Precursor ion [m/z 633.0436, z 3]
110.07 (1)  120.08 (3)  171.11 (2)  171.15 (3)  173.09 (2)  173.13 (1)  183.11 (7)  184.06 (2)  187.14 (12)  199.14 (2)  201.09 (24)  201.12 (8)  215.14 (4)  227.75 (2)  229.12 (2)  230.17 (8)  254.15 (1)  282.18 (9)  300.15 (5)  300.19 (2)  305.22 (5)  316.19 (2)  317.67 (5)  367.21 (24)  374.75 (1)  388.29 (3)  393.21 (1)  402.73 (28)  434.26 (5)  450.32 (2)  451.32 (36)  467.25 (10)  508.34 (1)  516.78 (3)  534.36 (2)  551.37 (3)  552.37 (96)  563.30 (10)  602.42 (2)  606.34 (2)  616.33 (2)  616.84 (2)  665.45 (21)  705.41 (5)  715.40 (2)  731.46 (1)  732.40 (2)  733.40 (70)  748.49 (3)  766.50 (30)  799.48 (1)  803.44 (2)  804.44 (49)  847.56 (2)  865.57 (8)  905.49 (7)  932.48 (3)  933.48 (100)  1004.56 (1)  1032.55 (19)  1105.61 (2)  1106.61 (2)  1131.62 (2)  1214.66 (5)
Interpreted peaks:
451.32: y1 +K(tmtpro)
552.37: y2 +T
665.45: y3 +I
766.50: y4 +T
865.57: y5 +V
434.26: b1 +(tmtpro)-E
563.30: b2 +E
733.40: b4 +AV
804.44: b5 +A
933.48: b6 +E
1032.55: b7 +V
1131.62: b8 +V
534.36: y2-H2O
748.49: y4-H2O
374.75: y4-H2O^2
847.56: y5-H2O
616.33: b3-H2O
715.40: b4-H2O
1214.66: b9-H2O
606.34: a3
705.41: a4
905.49: a6
1004.56: a7
171.11: internal AV
171.15: internal VV-CO
173.09: internal EA-CO
173.13: internal VT-CO
183.11: internal VT-H2O
187.14: internal TI-CO
199.14: internal VV
201.09: internal EA
201.12: internal VT
215.14: internal TI
229.12: internal EV
282.18: internal VVT-H2O
300.15: internal EAV
300.19: internal VVT
316.19: internal TIT
305.22: tag ion
Sequence: (tmtpro)-EEAVAEVVTITK(tmtpro)
ID confidence: 99%
Runners-up: none
Elemental formula: C72[13C]14H147N15[15N]4O27; Theoretical neutral mass: 1896.1065 Da; Matched intensity: 83%; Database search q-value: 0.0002; Neutral mass: 1896.109 Da

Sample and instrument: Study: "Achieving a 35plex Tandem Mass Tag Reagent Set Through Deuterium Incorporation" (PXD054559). Material from Homo sapiens was analysed. Conditions of this sample: material: cells. Enzyme used for proteolysis: trypsin. Acquired with HCD fragmentation.